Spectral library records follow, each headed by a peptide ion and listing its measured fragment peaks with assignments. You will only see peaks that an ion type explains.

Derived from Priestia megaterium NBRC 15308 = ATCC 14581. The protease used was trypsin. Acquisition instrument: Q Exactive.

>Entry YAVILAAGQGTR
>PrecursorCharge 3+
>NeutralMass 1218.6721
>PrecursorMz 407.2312
m/z;Abund;Annotation
86.097;100.00;imm. L/I
101.071;17.14;imm. Q
112.087;7.17;imm. R-NH3
129.066;22.73;AG internal
136.076;36.28;imm. Y
158.092;7.07;y1-NH3
175.119;37.48;y1
207.113;21.83;a2
222.121;11.96;y4-H2O²⁺
235.108;21.79;b2
276.167;6.57;y2
286.150;4.85;y6-H2O²⁺
333.188;21.01;y3
334.177;18.24;b3
444.221;5.77;y4-NH3
461.243;5.19;y4
518.267;21.34;y5
589.307;7.20;y6
How sure: 0.99

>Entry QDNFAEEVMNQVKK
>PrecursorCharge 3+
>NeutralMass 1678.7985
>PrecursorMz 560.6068
m/z;Abund;Annotation
120.081;80.76;imm. F
129.102;82.91;y1-H2O
130.086;35.52;y1-NH3
147.113;42.14;y1
173.092;27.10;AE-CO internal
191.118;12.01;FA-CO internal
201.087;42.29;AE internal
201.123;12.38;EV-CO internal
203.121;8.99;VM-CO internal
219.112;10.75;FA internal
226.082;29.83;b2-H2O
227.066;36.57;b2-NH3
228.135;5.74;QV internal
228.170;16.09;VK internal
229.118;5.11;EV internal
230.077;16.96;DN internal
231.097;6.80;EE-CO internal
231.116;4.81;VM internal
234.123;17.04;NF-CO internal
241.081;24.84;EE-H2O internal
243.109;50.73;NQ internal
244.091;9.51;b2
246.091;18.84;MN internal
257.197;15.22;y2-H2O
259.092;21.79;EE internal
262.117;15.58;NF internal
275.207;46.56;y2
330.129;21.89;AEE internal
341.109;79.20;b3-NH3
342.178;26.86;NQV internal
374.149;42.87;MNQ internal
374.276;20.36;y3
377.145;6.65;DNF internal
473.218;33.57;VMNQ internal
485.309;15.23;y4-NH3
487.193;41.04;b4-H2O
488.180;30.22;b4-NH3
502.334;10.00;y4
505.205;6.31;b4
558.230;29.59;b5-H2O
599.352;19.18;y5-NH3
616.377;55.71;y5
687.272;42.90;b6-H2O
730.394;15.23;y6-NH3
747.418;100.00;y6
816.314;43.68;b7-H2O
846.485;49.98;y7
915.386;9.30;b8-H2O
957.520;24.48;y8-H2O
958.493;4.82;y8-NH3
975.531;30.83;y8
1086.563;18.82;y9-H2O
1104.569;14.73;y9
1175.609;14.43;y10
How sure: 0.99

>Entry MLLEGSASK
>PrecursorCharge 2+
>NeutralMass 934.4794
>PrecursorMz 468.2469
m/z;Abund;Annotation
84.045;39.55;imm. E-H2O
84.081;37.28;imm. K-NH3
86.097;76.95;imm. L/I
101.108;1.57;imm. K
102.055;50.39;imm. E
104.053;51.81;imm. M
129.102;41.67;y1-H2O
130.086;11.00;y1-NH3
147.113;11.65;y1
217.137;100.00;a2
234.145;1.70;y2
245.132;10.58;b2
305.183;1.86;y3
449.238;4.67;y5
How sure: 0.99